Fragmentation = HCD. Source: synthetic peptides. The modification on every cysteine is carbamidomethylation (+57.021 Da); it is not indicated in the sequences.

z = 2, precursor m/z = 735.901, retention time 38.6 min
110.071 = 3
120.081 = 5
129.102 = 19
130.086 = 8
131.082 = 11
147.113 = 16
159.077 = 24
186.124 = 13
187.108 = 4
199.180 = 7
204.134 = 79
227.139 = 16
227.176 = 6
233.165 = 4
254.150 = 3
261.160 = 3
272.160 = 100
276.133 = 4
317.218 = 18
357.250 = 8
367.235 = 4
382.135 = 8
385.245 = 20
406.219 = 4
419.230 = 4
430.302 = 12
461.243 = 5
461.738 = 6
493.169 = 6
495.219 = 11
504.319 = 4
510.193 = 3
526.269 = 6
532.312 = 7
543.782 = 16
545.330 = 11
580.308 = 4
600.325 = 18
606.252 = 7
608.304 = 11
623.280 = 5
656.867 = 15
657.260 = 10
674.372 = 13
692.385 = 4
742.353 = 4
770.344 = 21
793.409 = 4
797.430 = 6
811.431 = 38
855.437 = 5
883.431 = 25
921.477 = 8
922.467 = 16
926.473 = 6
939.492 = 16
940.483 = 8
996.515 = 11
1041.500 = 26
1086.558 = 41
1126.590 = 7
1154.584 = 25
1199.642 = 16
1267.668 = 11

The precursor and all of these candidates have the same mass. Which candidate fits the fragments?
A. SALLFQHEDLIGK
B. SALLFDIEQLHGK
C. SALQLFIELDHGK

Select A (SALLFQHEDLIGK).

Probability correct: 0.99
Peak assignments: 110.07 imm H | 120.08 imm F | 129.10 y(1)-18 | 130.09 y(1)-17 | 131.08 a(2) | 147.11 y(1) | 159.08 b(2) | 186.12 y(2)-18 | 187.11 y(2)-17 | 199.18 internal-LL-28 | 204.13 y(2) | 227.18 internal-LL | 233.17 internal-LF-28 | 254.15 b(3)-18 | 261.16 internal-LF | 272.16 b(3) | 276.13 internal-FQ | 317.22 y(3) | 357.25 a(4) | 367.24 b(4)-18 | 382.14 internal-HED | 385.25 b(4) | 406.22 y(7)^2+ | 430.30 y(4) | 461.24 y(8)-18^2+ | 461.74 y(8)-17^2+ | 495.22 internal-HEDL | 504.32 a(5) | 510.19 internal-QHED | 532.31 b(5) | 543.78 y(9)^2+ | 545.33 y(5) | 600.33 y(10)^2+ | 656.87 y(11)^2+ | 674.37 y(6) | 692.39 y(12)^2+ | 797.43 b(7) | 811.43 y(7) | 921.48 y(8)-18 | 922.47 y(8)-17 | 926.47 b(8) | 939.49 y(8) | 1041.50 b(9) | 1086.56 y(9) | 1126.59 a(10) | 1154.58 b(10) | 1199.64 y(10) | 1267.67 b(11)